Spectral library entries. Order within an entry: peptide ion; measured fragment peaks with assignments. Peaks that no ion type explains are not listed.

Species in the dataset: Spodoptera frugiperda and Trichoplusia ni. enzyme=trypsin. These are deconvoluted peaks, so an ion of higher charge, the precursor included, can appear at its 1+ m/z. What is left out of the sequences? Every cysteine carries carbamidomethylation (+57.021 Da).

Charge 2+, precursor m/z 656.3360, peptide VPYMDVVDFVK
BEGIN PEAKS
mz 136.076 intens 0.19 imm Y
mz 147.113 intens 0.19 y1
mz 169.134 intens 0.11 a2
mz 197.128 intens 0.13 b2
mz 233.130 intens 0.18 int PY-CO
mz 261.124 intens 0.21 int PY
mz 410.140 intens 0.11 int YMD
mz 606.802 intens 0.66 y10²⁺
mz 821.441 intens 0.21 y7
mz 952.478 intens 1.00 y8
mz 1115.541 intens 0.49 y9
mz 1212.598 intens 0.18 y10
END PEAKS
ID confidence: 99%

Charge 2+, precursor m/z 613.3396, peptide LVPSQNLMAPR
BEGIN PEAKS
mz 157.097 intens 0.03 int PS-CO
mz 185.092 intens 0.04 int PS
mz 185.165 intens 0.14 a2
mz 213.160 intens 0.03 b2
mz 255.145 intens 0.01 y2-NH3
mz 272.172 intens 0.06 y2
mz 295.140 intens 0.03 int PSQ-H2O
mz 313.150 intens 0.02 int PSQ
mz 343.206 intens 0.05 y3
mz 427.193 intens 0.04 int PSQN
mz 474.250 intens 0.11 y4
mz 498.258 intens 0.01 y9-H2O²⁺
mz 498.752 intens 0.04 y9-NH3²⁺
mz 587.335 intens 0.07 y5
mz 701.377 intens 0.12 y6
mz 812.406 intens 0.02 y7-NH3
mz 829.439 intens 0.12 y7
mz 916.468 intens 0.28 y8
mz 1013.520 intens 1.00 y9
END PEAKS
ID confidence: 99%

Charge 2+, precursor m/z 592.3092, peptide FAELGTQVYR
BEGIN PEAKS
mz 120.081 intens 0.32 imm F
mz 173.092 intens 0.02 int AE-CO
mz 175.119 intens 0.06 y1
mz 191.118 intens 0.35 a2
mz 201.087 intens 0.06 int AE
mz 215.139 intens 0.05 int EL-CO
mz 219.113 intens 0.41 b2
mz 225.124 intens 0.02 int EL-H2O
mz 243.134 intens 0.02 int EL
mz 287.137 intens 0.02 int GTQ
mz 314.171 intens 0.02 int AEL
mz 320.158 intens 0.04 a3
mz 338.182 intens 0.07 y2
mz 348.155 intens 0.30 b3
mz 386.206 intens 0.01 int GTQV
mz 409.730 intens 0.02 y7-H2O²⁺
mz 420.224 intens 0.01 y3-NH3
mz 433.244 intens 0.01 a4
mz 437.252 intens 0.07 y3
mz 461.238 intens 0.02 b4
mz 548.280 intens 0.02 y4-NH3
mz 565.310 intens 0.09 y4
mz 666.358 intens 0.16 y5
mz 705.368 intens 0.08 y6-H2O
mz 706.358 intens 0.03 y6-NH3
mz 723.379 intens 1.00 y6
mz 818.454 intens 0.03 y7-H2O
mz 836.463 intens 0.67 y7
mz 947.493 intens 0.13 y8-H2O
mz 965.505 intens 0.66 y8
mz 1018.527 intens 0.02 y9-H2O
mz 1036.542 intens 0.28 y9
mz 1183.611 intens 0.04 p
END PEAKS
ID confidence: 99%

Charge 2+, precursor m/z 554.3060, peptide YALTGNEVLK
BEGIN PEAKS
mz 129.102 intens 0.33 y1-H2O
mz 130.086 intens 0.15 y1-NH3
mz 136.076 intens 1.00 imm Y
mz 147.113 intens 0.29 y1
mz 207.113 intens 0.54 a2
mz 235.108 intens 0.38 b2
mz 260.197 intens 0.09 y2
mz 301.114 intens 0.06 int GNE
mz 359.265 intens 0.05 y3
mz 402.161 intens 0.10 int TGNE
mz 659.374 intens 0.16 y6
mz 760.420 intens 0.25 y7
mz 873.506 intens 0.16 y8
mz 944.542 intens 0.05 y9
END PEAKS
ID confidence: 99%